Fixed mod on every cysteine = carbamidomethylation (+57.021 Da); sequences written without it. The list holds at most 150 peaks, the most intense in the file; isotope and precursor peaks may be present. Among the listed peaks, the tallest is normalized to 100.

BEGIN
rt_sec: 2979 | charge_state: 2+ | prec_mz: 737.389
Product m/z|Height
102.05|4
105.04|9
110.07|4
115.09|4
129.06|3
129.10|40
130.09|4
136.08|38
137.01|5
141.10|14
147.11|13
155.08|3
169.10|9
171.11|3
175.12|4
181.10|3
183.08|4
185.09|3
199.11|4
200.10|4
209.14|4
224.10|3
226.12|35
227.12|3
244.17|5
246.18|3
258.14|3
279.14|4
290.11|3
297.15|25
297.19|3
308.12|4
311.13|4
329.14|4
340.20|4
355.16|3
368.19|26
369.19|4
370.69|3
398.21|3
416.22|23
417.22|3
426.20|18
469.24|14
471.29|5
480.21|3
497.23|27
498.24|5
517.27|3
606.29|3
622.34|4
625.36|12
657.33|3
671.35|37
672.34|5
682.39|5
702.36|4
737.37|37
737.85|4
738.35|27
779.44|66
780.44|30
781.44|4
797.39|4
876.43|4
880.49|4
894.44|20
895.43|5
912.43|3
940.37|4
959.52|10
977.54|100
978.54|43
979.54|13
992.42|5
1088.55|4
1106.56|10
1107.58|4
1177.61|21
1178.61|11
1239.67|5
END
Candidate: APQAQ(deam)PTPGPGPAGVK (99%)
Modified residues: deamidation on Q5
Formula: C65H104N18O21
Calculated monoisotopic mass: 1472.7623 Da
Matched intensity: 64%
Cleavages seen: 11 of 15
Measured neutral mass: 1472.763 Da
Residues the ladder does not order: A1-P2, P10-G11, P12-G14
What each peak is: int AG = 129.06, y1-H2O = 129.10, y1-NH3 = 130.09, a2 = 141.10, y1 = 147.11, int PG = 155.08, b2 = 169.10, int PT-CO = 171.11, int PT-H2O = 181.10, int PT = 199.11, int QA = 200.10, int PQ = 226.12, int PQ isotope = 227.12, y2 = 246.18, b3-H2O = 279.14, b3 = 297.15, int QAQ(deam) = 329.14, a4 = 340.20, b4 = 368.19, b4 isotope = 369.19, int PQAQ(deam) = 426.20, a5 = 469.24, y5 = 471.29, b5-NH3 = 480.21, b5 = 497.23, b5 isotope = 498.24, y7 = 625.36, y8 = 682.39, y9 = 779.44, y9 isotope = 780.44, y9 2nd isotope = 781.44, y10 = 880.49, y11-H2O = 959.52, y11 = 977.54, y11 isotope = 978.54, y11 2nd isotope = 979.54, y13 = 1177.61, y13 isotope = 1178.61

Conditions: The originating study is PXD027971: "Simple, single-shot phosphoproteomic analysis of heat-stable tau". Species listed for the study: Macaca mulatta and Rattus norvegicus. Experimental condition: material: dorsolateral prefrontal cortex; time: 15.5 years of age; age group: young; extract: heat-stable fraction, total lysate (unenriched). Digestion was done with trypsin. For these measurements the instrument was Q Exactive.